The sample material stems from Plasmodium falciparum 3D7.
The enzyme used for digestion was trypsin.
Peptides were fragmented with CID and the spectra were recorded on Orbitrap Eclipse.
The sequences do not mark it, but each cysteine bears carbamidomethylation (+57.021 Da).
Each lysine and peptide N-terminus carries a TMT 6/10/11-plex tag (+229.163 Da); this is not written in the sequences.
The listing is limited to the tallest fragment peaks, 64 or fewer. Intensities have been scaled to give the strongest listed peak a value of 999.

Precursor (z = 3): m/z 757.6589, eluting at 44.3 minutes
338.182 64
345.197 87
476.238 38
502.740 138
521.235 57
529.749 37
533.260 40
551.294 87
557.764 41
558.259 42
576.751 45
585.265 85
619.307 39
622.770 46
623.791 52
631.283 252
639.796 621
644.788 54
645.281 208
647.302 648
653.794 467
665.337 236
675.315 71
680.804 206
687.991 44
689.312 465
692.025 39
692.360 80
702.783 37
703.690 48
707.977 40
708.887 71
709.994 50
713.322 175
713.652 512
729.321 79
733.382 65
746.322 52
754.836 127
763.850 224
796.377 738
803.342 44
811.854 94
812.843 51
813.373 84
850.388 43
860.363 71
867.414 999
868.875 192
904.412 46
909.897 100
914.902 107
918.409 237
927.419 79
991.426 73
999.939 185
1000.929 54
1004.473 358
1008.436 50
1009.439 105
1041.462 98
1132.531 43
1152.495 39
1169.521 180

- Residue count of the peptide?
  17 amino acid residues.

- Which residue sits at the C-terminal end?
  Residue: arginine (R).

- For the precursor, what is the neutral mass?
  It is 2269.955 Da, since (m/z − 1.00728) × 3 gives that value.

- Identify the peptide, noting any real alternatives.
    DMGNPS(ph)NNQHAMNNVYR | secure

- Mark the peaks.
  338.182 [y2], 345.197 [b1], 476.238 [b2], 502.740 [y8^2+], 533.260 [b3], 551.294 [y4], 558.259 [y9-17^2+], 619.307 [a4], 623.791 [y10^2+], 647.302 [b4], 653.794 [b10-98^2+], 665.337 [y5], 689.312 [b11-98^2+], 702.783 [b10^2+], 754.836 [b12-98^2+], 763.850 [y13-98^2+], 796.377 [y6], 811.854 [b13-98^2+], 812.843 [y13^2+], 813.373 [b6-98], 850.388 [y7-17], 867.414 [y7], 868.875 [b14-98^2+], 914.902 [y16-98^2+], 918.409 [b15-98^2+], 927.419 [b7-98], 999.939 [b16-98^2+], 1004.473 [y8], 1041.462 [b8-98], 1132.531 [y9], 1169.521 [b9-98]

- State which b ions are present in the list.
  b1, b2, b3, b4 and b10.

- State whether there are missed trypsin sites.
  None.